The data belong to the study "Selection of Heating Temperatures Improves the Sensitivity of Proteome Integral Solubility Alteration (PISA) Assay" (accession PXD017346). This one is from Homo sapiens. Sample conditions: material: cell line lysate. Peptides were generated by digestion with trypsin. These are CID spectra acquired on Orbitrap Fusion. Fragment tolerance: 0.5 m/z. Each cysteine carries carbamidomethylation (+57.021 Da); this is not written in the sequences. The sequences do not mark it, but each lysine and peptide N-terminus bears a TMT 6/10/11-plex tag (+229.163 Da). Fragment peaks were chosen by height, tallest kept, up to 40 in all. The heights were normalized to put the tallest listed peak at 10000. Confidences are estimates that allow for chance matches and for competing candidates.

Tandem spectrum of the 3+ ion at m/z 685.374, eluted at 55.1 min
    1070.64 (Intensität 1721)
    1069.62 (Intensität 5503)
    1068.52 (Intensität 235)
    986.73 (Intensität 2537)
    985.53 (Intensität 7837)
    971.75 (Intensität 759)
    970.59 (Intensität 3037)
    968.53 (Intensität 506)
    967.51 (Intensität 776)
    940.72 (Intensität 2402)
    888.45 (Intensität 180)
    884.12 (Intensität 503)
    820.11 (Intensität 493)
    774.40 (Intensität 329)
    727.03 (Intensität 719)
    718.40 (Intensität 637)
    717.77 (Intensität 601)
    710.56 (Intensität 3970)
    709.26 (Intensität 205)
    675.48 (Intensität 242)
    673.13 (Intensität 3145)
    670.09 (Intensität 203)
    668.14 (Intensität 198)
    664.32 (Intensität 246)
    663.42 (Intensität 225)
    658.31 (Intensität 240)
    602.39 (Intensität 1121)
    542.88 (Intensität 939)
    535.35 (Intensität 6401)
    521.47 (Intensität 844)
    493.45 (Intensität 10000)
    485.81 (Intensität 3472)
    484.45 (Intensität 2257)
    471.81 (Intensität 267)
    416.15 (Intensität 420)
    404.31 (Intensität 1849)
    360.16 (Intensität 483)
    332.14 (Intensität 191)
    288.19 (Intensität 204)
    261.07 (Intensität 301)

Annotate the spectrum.
y2 +LR (288.19); y3 +Q (416.15); y4 +W (602.39); y6 +TA (774.40); y7 +N (888.45); y8 +P (985.53); y8^2+ (493.45); y9^2+ +V (542.88); y11^2+ +PY (673.13); b4 (710.56); b5^2+ +P (404.31); b6 +Y (970.59); b6^2+ (485.81); b7 +V (1069.62); b7^2+ (535.35); b11^2+ (727.03); b12^2+ +W (820.11); b13^2+ +Q (884.12); b14^2+ +L (940.72); y8-H2O (967.51); y8-H2O^2+ (484.45); b6 M+1 (971.75); b7 M+1 (1070.64)

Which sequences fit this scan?
FYGLPYVPNTAWQLR - 99%

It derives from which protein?
Mitochondrial intermediate peptidase (MIPEP, Q99797), residues 607 to 621.

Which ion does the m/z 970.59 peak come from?
Peak at m/z 970.59, assigned b6: the first 6 residues (FYGLPY), charge 1+.